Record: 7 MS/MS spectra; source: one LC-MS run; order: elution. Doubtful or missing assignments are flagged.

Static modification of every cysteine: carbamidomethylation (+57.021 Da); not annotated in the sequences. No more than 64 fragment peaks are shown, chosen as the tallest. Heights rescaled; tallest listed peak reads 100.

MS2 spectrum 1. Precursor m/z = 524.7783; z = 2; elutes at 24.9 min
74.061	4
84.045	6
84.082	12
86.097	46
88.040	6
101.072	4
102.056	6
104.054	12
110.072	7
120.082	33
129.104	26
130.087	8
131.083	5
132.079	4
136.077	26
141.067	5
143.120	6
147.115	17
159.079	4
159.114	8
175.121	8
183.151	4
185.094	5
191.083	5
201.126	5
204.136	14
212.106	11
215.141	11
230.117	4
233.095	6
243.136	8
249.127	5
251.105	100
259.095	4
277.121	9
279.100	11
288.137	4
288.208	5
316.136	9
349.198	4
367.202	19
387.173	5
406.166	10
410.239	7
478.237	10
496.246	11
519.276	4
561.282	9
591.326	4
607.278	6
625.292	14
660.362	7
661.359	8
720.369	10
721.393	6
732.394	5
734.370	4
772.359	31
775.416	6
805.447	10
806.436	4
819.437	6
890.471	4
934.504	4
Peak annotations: {"74.061": "Imm-T", "84.045": "Imm-E-H2O", "84.082": "Imm-K-NH3", "86.097": "Imm-L/I", "102.056": "Imm-E", "104.054": "Imm-M", "129.104": "y1-H2O", "130.087": "y1-NH3", "131.083": "a2", "141.067": "b2-H2O", "147.115": "y1", "159.079": "b2", "201.126": "y2-NH3", "212.106": "b3-H2O", "230.117": "b3", "349.198": "y3", "478.237": "y4", "591.326": "y5", "720.369": "y6", "819.437": "y7", "890.471": "y8"}
Ranked matches:
* GTAVELEMAK | 99%
Molecular formula: C44H77N11O16S
Calculated mass: 1047.5270 Da
Precursor mass error: +14.3 ppm
Explained intensity: 31%
Taxon: Homo sapiens
Order not shown by the fragments: G1-T2, M8-A9

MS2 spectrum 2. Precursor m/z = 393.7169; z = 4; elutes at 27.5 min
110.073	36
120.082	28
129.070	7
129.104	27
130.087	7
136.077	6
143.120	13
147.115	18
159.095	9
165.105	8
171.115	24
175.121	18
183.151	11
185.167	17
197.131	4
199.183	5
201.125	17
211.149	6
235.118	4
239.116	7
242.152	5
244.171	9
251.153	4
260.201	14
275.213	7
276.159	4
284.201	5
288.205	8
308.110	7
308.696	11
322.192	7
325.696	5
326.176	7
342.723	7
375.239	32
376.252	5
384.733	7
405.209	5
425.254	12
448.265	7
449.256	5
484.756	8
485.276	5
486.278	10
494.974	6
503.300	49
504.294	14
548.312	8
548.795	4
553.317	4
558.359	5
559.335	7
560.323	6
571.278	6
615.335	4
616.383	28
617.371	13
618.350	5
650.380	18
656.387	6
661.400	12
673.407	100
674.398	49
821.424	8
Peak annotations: {"110.073": "Imm-H", "129.070": "b2", "136.077": "Imm-Y", "159.095": "Imm-W", "175.121": "y1", "288.205": "y2", "325.696": "y5++", "425.254": "y3", "548.795": "y8++", "553.317": "y4", "650.380": "y5"}
Ranked matches:
* AGPLHPYWPQHLR | 90%
Molecular formula: C75H106N22O16
Calculated mass: 1570.8157 Da
Precursor mass error: +14.5 ppm
Explained intensity: 16%
Taxon: Homo sapiens
Order not shown by the fragments: A1-G2, P3-H5, P6-W8

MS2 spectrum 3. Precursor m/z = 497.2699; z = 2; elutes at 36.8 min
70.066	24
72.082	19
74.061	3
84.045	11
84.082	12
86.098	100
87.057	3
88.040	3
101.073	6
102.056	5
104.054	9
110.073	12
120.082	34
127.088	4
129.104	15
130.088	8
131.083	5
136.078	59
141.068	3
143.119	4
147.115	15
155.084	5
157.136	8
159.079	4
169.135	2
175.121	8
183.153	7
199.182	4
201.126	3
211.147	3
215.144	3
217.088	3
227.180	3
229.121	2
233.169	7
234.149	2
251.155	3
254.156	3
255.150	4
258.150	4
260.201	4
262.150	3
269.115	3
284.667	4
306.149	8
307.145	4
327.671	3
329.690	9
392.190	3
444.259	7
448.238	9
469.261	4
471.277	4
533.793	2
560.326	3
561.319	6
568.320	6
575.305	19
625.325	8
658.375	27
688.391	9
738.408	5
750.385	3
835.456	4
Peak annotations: {"70.066": "Imm-P", "74.061": "Imm-T", "86.098": "Imm-L/I", "104.054": "Imm-M", "120.082": "Imm-F", "131.083": "a2", "141.068": "b2-H2O", "159.079": "b2", "175.121": "y1", "255.150": "y2-NH3", "306.149": "b3", "444.259": "y4", "575.305": "y5", "688.391": "y6", "835.456": "y7"}
Ranked matches:
* SAFLMATPR | 75%

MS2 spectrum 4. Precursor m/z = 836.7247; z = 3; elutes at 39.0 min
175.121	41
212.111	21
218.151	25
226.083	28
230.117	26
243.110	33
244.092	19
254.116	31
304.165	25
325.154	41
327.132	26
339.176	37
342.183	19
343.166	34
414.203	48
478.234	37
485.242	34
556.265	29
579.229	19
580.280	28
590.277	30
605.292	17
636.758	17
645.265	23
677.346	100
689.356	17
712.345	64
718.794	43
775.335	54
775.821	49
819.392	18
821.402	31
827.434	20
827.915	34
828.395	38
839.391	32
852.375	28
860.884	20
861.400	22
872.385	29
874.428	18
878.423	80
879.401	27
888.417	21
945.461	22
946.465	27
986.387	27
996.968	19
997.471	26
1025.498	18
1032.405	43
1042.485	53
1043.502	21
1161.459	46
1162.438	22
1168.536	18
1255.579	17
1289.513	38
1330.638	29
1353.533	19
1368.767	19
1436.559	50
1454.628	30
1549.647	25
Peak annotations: {"175.121": "y1", "226.083": "b2-H2O", "244.092": "b2", "327.132": "b3-H2O", "478.234": "y4", "636.758": "y10-NH3++", "645.265": "y10++", "712.345": "y6", "718.794": "y11++", "775.335": "y12++", "852.375": "y13-NH3++", "860.884": "y13++", "872.385": "y7", "1032.405": "y8", "1161.459": "y9", "1289.513": "y10", "1330.638": "b11-NH3", "1436.559": "y11", "1549.647": "y12"}
Ranked matches:
* ENTQTTIK[Carbamyl]LFQECCPHSTDR | 80%

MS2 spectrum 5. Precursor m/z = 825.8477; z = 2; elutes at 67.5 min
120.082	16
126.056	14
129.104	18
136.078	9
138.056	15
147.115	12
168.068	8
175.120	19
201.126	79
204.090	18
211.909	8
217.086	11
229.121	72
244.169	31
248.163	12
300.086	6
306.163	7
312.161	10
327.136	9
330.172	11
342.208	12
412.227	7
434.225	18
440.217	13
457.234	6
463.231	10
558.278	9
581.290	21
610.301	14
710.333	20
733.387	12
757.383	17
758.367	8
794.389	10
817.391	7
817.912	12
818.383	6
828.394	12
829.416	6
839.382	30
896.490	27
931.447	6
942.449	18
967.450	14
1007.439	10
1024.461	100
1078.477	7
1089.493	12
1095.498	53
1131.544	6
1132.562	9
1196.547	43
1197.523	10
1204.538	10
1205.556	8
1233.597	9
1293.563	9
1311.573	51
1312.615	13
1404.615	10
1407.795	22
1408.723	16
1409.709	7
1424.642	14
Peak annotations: {"120.082": "Imm-F", "175.120": "y1", "300.086": "b3-H2O", "463.231": "y4", "610.301": "y5", "757.383": "y6", "828.394": "y7", "942.449": "y8", "1089.493": "y9", "1204.538": "y10"}
Ranked matches:
* DSDEDFNAFFNSSR | 90%
Molecular formula: C70H95N19O28
Calculated mass: 1649.6594 Da
Precursor mass error: +13.0 ppm
Explained intensity: 12%
Taxon: Homo sapiens
Order not shown by the fragments: D1-E4, N11-S13

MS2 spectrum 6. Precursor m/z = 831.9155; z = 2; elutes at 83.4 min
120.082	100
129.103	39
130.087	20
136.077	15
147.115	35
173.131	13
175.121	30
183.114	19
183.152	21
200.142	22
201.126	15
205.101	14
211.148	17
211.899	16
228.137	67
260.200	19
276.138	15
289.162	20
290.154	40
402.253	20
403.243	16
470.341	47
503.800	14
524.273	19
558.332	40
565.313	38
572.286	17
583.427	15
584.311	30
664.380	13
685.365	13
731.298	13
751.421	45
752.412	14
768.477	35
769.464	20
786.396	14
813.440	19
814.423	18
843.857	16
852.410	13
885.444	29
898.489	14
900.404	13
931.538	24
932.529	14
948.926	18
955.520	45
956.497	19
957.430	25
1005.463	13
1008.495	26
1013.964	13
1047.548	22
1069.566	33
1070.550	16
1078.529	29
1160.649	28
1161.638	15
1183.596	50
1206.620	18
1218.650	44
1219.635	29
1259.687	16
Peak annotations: {"120.082": "Imm-F", "136.077": "Imm-Y", "175.121": "y1", "205.101": "b2", "289.162": "y2", "402.253": "y3", "565.313": "y4", "664.380": "y5", "751.421": "y6", "898.489": "y7", "955.520": "y8", "1069.566": "y9", "1183.596": "y10"}
Ranked matches:
* FGFQNNGFSVYINR | 99%
Molecular formula: C77H107N21O21
Calculated mass: 1661.7950 Da
Precursor mass error: +12.9 ppm
Explained intensity: 28%
Taxon: Homo sapiens
Order not shown by the fragments: F1-G2, F3-Q4

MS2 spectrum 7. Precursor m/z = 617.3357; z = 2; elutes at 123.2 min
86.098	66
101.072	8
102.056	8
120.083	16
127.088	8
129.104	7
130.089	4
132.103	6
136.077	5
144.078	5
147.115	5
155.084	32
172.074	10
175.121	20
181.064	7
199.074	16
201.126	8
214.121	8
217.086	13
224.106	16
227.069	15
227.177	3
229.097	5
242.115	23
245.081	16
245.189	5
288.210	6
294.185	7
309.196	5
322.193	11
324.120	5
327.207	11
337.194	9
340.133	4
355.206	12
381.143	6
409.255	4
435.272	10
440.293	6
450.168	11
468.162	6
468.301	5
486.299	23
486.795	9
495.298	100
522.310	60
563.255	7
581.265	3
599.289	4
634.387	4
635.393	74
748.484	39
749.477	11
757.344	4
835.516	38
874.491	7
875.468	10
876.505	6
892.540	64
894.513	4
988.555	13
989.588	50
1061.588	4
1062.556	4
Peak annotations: {"86.098": "Imm-L/I", "102.056": "a1", "120.083": "Imm-F", "127.088": "int PG-CO", "155.084": "int PG", "175.121": "y1", "201.126": "int SL", "217.086": "a2", "224.106": "int PGS-H2O", "227.069": "b2-H2O", "227.177": "int LL", "242.115": "int PGS", "245.081": "b2", "309.196": "y5-H2O++", "322.193": "y2", "324.120": "b3-H2O", "381.143": "b4-H2O", "409.255": "y7-H2O++", "435.272": "y3", "486.299": "y9-H2O++", "486.795": "y9-NH3++", "495.298": "y9++", "522.310": "y4", "581.265": "b6-H2O", "635.393": "y5", "748.484": "y6", "835.516": "y7", "892.540": "y8", "989.588": "y9"}
Ranked matches:
* EDPGSLLSLFR | 99%
Molecular formula: C55H88N14O18
Calculated mass: 1232.6401 Da
Precursor mass error: +13.6 ppm
Explained intensity: 75%
Taxon: Homo sapiens
Order not shown by the fragments: E1-D2

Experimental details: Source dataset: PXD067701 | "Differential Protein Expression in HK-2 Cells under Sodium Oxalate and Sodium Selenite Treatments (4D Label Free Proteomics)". Sampled organism(s): Homo sapiens. Sample details: strain: HK-2; material: cells. The proteins were cleaved with trypsin. Measured on Q Exactive (HCD).